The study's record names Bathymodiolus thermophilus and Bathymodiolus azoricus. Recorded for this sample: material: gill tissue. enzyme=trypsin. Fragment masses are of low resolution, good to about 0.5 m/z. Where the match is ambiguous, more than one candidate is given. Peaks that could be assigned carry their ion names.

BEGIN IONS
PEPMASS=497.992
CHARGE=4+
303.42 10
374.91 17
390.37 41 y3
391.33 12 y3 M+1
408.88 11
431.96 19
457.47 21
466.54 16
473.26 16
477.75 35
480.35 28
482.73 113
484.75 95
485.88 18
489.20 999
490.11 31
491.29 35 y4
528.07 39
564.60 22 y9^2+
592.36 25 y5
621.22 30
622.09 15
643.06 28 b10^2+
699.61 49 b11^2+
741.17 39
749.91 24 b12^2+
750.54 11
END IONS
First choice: M[+15.9949]KLDDENWHVLTTSQR [99%]
Calculated mass: 1987.9422 Da
Share of listed intensity explained: 13%
Bond coverage: 5 of 15
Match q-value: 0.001
Neutral mass: 1987.939 Da
Order not fixed by the main ion series: M1-N7, W8-V10, S14-R16